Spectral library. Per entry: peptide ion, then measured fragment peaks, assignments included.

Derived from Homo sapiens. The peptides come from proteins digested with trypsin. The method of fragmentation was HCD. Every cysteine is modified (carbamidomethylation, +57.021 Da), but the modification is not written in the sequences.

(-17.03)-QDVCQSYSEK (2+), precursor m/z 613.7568
199.072 72 a2
217.083 62 int(SE)
218.151 93
221.093 75
235.108 63
244.130 213
244.166 620
251.104 56 int(SY)
256.168 79
258.146 98 y2-H2O
263.071 185
266.081 77
272.172 59
276.157 150 y2
280.096 495
289.098 261 int(CQ)
289.189 91
298.140 318 a3
301.188 236
312.051 89
324.192 81
325.195 235
326.137 226 b3
330.061 74
341.183 73
343.163 74
357.067 69
358.210 307
363.187 562 y3
372.188 583
388.166 81 int(VCQ)
395.156 96
395.231 247
396.233 375
412.153 60
414.240 143
424.190 76
433.674 171
442.187 229 y7-H2O 2+
442.680 226 y7-NH3 2+
448.223 79
451.190 476 y7 2+
457.218 62
457.281 190
458.175 61
467.270 79
481.656 61
486.169 254 b4
506.303 87
509.258 341
526.247 364 y4
549.302 241
570.289 266
570.366 999
571.339 83
595.263 69 y5-H2O
596.250 88 y5-NH3
683.254 61 b6-H2O
723.339 186 y6-H2O
724.313 437 y6-NH3
725.327 60
741.342 809 y6
867.339 67
901.371 841 y7
Match probability: 0.99

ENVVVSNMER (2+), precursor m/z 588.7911
110.072 77
120.082 89
129.103 176
147.114 53
171.114 43
171.151 72
172.117 76
175.121 212 y1
187.145 44
191.119 125
199.072 49
199.145 61
200.141 49
203.123 56
209.105 54
217.139 361
219.114 52
226.084 304 b2-H2O
244.095 541 b2
245.134 119
280.131 77
297.158 329
313.026 56
315.169 42 a3
316.171 64
321.690 79
325.153 403 b3-H2O
343.164 431 b3
359.208 62
379.201 116
396.227 124
397.210 83
424.222 175 b4-H2O
435.205 473 y3
442.231 115 b4
447.275 68
453.234 41
454.976 46
475.269 153
494.752 44
550.232 242
575.281 91
579.212 52
620.242 47
636.283 150 y5
637.266 781
669.280 70
677.360 63
690.308 140
735.348 225 y6
736.336 999
740.327 59
789.381 107
834.418 120 y7
835.404 777
841.370 60
855.885 54
860.418 131
905.455 67
931.455 331
933.474 98 y8
934.475 209
950.436 51
957.396 70
Match probability: 0.99